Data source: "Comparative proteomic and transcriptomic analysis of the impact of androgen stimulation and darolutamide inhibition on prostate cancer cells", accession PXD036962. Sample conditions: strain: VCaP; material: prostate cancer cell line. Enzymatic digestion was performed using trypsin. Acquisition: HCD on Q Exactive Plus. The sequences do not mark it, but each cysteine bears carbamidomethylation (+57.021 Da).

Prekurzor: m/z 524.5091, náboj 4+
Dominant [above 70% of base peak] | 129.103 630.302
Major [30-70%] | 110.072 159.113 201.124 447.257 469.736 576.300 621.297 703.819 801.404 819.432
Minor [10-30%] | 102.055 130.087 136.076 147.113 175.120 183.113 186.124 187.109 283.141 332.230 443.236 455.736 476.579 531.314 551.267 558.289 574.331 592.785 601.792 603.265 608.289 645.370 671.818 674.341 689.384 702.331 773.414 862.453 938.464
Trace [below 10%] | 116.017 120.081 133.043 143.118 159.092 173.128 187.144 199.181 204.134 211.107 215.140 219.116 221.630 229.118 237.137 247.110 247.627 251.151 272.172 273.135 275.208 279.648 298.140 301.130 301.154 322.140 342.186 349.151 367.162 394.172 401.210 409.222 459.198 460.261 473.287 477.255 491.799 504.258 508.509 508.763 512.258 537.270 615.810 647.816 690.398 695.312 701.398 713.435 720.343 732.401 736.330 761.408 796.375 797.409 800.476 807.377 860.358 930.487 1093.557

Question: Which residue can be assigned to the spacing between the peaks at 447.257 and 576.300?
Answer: Measured gap 129.043 versus residue mass 129.043: a match to glutamate (E).

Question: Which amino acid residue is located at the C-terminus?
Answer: Lysine, written K.

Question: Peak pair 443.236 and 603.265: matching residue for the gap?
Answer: Measured gap 160.029 versus residue mass 160.031: a match to cysteine (C) with carbamidomethylation.

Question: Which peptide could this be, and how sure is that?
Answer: RGQTCVVHYTGM[Oxidation]LEDGKK
Confidence: confident, 99%

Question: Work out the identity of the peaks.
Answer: 147.113 y1; 275.208 y2; 332.230 y3; 447.257 y4; 576.300 y5; 689.384 y6; 342.186 b3; 443.236 b4; 603.265 b5; 702.331 b6; 801.404 b7; 401.210 b7++; 938.464 b8; 469.736 b8++; 551.267 b9++; 601.792 b10++; 630.302 b11++; 703.819 b12++; 129.103 y1-H2O; 130.087 y1-NH3; 558.289 y5-H2O; 279.648 y5-H2O++; 930.487 y9-CH4SO; 1093.557 y10-CH4SO; 592.785 b10-H2O++; 621.297 b11-H2O++; 695.312 b12-NH3++; 674.341 a6; 773.414 a7; 508.509 precursor-CH4SO++++; 186.124 internal GK; 237.137 internal VH; 273.135 internal HY-CO; 301.130 internal HY; 322.140 internal YTG; 459.198 internal HYTG; 102.055 Imm-E; 110.072 Imm-H; 133.043 Imm-C(cam); 136.076 Imm-Y; 508.763 precursor-CH4SO++++ M+1

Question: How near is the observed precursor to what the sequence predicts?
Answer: The m/z should be 524.5069 in theory, so the error is +4.1 ppm.

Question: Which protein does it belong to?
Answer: Peptidyl-prolyl cis-trans isomerase FKBP1A (FKBP1A, P62942), residues 19 to 36.